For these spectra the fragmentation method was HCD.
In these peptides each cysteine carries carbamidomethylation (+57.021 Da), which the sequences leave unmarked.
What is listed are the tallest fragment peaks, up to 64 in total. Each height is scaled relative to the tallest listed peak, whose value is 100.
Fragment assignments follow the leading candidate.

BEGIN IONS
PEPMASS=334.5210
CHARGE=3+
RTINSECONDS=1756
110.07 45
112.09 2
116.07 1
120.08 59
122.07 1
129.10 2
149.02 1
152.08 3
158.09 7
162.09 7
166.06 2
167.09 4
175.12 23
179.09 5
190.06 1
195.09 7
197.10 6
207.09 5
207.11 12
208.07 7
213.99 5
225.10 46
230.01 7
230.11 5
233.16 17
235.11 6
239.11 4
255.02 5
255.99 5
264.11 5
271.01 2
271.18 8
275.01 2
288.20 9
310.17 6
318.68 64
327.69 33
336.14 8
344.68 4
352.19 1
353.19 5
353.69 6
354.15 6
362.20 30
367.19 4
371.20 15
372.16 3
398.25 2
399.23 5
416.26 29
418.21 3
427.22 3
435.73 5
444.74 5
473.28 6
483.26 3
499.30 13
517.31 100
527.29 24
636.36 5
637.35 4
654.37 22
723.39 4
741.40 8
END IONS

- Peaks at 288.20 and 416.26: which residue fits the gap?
  The two peaks differ by 128.06; this matches glutamine (Q), residue mass 128.06.

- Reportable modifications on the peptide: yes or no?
  None to report.

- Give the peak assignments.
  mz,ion
175.12,y1
288.20,y2
416.26,y3
517.31,y4
654.37,y5
327.69,y5 2+
741.40,y6
371.20,y6 2+
444.74,y7 2+
158.09,y1-NH3
271.18,y2-NH3
398.25,y3-H2O
399.23,y3-NH3
499.30,y4-H2O
636.36,y5-H2O
318.68,y5-H2O 2+
723.39,y6-H2O
362.20,y6-H2O 2+
435.73,y7-H2O 2+
233.16,a2
197.10,internal-SH-CO
207.09,internal-SH-H2O
207.11,internal-FS-CO
225.10,internal-SH
230.11,internal-TQ
235.11,internal-FS
239.11,internal-HT
354.15,internal-FSH-H2O
372.16,internal-FSH
110.07,imm H
112.09,imm R-NH3
120.08,imm F

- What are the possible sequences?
  LFSHTQLR
Assignment confidence: very strong, 99%

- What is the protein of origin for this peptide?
  Spindlin interactor and repressor of chromatin-binding protein (SPINDOC, Q9BUA3), residues 278 to 285.

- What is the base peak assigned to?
  The annotation at m/z 517.31 is y4, which stands for the last 4 residues (TQLR), charge 1+.

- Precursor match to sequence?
  Calc. m/z 334.5224, error -4.2 ppm.